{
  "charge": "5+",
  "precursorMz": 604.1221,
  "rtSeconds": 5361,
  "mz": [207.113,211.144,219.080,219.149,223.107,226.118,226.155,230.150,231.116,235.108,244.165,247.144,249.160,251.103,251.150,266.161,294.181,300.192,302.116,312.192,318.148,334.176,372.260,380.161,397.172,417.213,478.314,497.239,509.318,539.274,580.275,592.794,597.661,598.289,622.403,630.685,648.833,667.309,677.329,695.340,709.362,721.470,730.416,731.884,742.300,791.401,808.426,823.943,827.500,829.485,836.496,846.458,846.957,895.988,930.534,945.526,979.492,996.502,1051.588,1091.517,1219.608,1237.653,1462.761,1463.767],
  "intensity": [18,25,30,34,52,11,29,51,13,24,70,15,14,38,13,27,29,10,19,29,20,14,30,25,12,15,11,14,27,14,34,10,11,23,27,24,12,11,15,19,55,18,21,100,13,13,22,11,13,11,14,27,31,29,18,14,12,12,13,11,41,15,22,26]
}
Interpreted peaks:
- y2 +PK, 244.165
- y3 +K, 372.260
- y4 +H, 509.318
- y5 +L, 622.403
- y6 +V, 721.470
- y7 +D, 836.496
- y9 +NT, 1051.588
- y11 +GE, 1237.653
- y13 +PQ, 1462.761
- y13²⁺, 731.884
- y15²⁺ +TK, 846.458
- y16²⁺ +V, 895.988
- y16³⁺, 597.661
- y17²⁺ +V, 945.526
- y17³⁺, 630.685
- b2 +YS, 251.103
- b4 +FV, 497.239
- b5 +T, 598.289
- b6 +P, 695.340
- b7 +L, 808.426
- b9 +TS, 996.502
- y2-H2O, 226.155
- b3-H2O, 380.161
- b5-H2O, 580.275
- b6-H2O, 677.329
- a2, 223.107
- int. SF-CO, 207.113
- int. PL, 211.144
- int. SM, 219.080
- int. FV-CO, 219.149
- int. PQ, 226.118
- int. TK, 230.150
- int. MV, 231.116
- int. SF, 235.108
- int. FV, 247.144
- int. LH, 251.150
- int. HK, 266.161
- int. TPL-H2O, 294.181
- int. VVT, 300.192
- int. TPL, 312.192
- int. SMV, 318.148
- int. SFV, 334.176
- int. SMVV, 417.213
- int. VLHK, 478.314
- y15²⁺ iso1, 846.957
- y13 iso1, 1463.767
Proposed peptides: {"YSFVTPLTSMVVTKPQGENTDVLHKPK": 0.99}
Modifications: none
Calculated mass: 3015.5739 Da
Bond coverage: 18 of 26
Species: Dicentrarchus labrax
Residues whose order the peaks leave open: Y1-S2, F3-V4, T8-S9, T13-K14, P15-Q16, G17-E18, N19-T20, P26-K27

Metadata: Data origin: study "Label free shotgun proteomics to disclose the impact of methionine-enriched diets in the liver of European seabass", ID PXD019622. The sample derives from Dicentrarchus labrax. Sample conditions: material: liver; time: 85 days of feeding. The sample was digested using trypsin. Run on Q Exactive.